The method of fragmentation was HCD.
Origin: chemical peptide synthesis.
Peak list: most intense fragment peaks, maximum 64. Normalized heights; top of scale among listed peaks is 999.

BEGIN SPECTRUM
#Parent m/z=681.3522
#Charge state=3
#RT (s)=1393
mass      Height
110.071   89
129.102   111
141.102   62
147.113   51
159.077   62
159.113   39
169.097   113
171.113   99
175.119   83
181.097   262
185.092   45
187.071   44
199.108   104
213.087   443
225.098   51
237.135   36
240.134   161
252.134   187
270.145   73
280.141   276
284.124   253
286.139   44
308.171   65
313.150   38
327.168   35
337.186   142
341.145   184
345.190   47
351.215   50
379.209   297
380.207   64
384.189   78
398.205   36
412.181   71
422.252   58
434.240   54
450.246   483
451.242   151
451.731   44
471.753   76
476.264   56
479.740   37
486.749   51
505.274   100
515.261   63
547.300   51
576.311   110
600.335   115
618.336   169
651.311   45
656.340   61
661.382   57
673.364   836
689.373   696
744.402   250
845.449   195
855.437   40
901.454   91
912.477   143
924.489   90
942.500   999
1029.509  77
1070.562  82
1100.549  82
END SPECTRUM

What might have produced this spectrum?
AAHVAPAAPDAGAPTAPAASATR
Certainty: confident, 99%

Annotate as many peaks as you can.
175.119 [y1], 434.240 [y4], 505.274 [y5], 576.311 [y6], 673.364 [y7], 337.186 [y7++], 744.402 [y8], 845.449 [y9], 942.500 [y10], 471.753 [y10++], 1070.562 [y12], 280.141 [b3], 379.209 [b4], 450.246 [b5], 547.300 [b6], 618.336 [b7], 689.373 [b8], 345.190 [b8++], 901.454 [b10], 486.749 [b11++], 1029.509 [b12], 515.261 [b12++], 1100.549 [b13], 656.340 [y7-NH3], 924.489 [y10-H2O], 351.215 [a4], 422.252 [a5], 661.382 [a8], 141.102 [int. AP-CO], 159.077 [int. AS], 169.097 [int. AP], 171.113 [int. VA], 181.097 [int. PT-H2O], 185.092 [int. PD-CO], 187.071 [int. DA], 199.108 [int. PT], 213.087 [int. PD], 237.135 [int. HV], 240.134 [int. APA], 252.134 [int. APT-H2O], 270.145 [int. APT], 284.124 [int. APD], 308.171 [int. AHV], 327.168 [int. GAPT], 341.145 [int. PDAG], 398.205 [int. PAASA], 412.181 [int. PDAGA], 110.071 [imm H]